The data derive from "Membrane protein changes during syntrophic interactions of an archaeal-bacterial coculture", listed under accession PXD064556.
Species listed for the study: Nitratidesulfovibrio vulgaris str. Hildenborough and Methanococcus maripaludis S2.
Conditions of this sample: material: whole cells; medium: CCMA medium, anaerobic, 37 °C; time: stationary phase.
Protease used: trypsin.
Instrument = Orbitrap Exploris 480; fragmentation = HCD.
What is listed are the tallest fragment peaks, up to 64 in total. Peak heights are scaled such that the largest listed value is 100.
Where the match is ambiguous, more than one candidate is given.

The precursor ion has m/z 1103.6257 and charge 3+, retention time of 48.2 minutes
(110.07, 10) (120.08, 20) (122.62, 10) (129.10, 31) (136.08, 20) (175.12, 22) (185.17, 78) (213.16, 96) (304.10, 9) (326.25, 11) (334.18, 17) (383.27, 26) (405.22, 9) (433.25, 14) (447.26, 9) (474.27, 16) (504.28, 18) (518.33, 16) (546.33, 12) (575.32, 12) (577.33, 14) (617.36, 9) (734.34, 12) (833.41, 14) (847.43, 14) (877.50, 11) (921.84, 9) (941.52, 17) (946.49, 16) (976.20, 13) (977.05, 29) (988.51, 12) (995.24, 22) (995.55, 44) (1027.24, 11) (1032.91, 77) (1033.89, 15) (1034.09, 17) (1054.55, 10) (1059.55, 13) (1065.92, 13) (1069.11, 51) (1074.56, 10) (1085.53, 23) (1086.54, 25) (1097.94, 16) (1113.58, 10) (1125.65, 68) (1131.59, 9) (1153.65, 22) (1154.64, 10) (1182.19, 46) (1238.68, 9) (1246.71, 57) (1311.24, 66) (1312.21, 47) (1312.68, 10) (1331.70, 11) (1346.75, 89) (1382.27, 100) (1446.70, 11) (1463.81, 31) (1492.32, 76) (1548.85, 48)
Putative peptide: IVIGYAAEEILALAEKEKVDLIIMGTHGRR (confidence 90%)
Mods: none; Chemical formula: C148H250N40O43S; Precursor error: +6.8 ppm; Matched intensity: 68%; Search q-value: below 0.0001; From protein: Universal stress protein (DVU_1030, Q72D99); Residues: 89-118; Protein's organism: Nitratidesulfovibrio vulgaris; Precursor neutral mass: 3307.855 Da; Order not fixed by the main ion series: A12-L13, E15-D20, L21-R29
Fragment assignments:
- 110.07: immonium H
- 136.08: immonium Y
- 175.12: y1
- 185.17: a2
- 213.16: b2
- 326.25: b3
- 334.18: internal IGY
- 383.27: b4
- 405.22: internal IGYA
- 433.25: internal VIGY
- 546.33: b5
- 577.33: y10^2
- 617.36: b6
- 941.52: y16^2
- 946.49: b9
- 977.05: y17^2
- 1032.91: y28^3
- 1065.92: y29^3
- 1069.11: y19^2
- 1097.94: precursor-17^3
- 1125.65: y20^2
- 1154.64: b11-18
- 1182.19: y21^2
- 1246.71: y22^2
- 1311.24: y23^2
- 1346.75: y24^2
- 1382.27: y25^2
- 1463.81: y26^2
- 1492.32: y27^2
- 1548.85: y28^2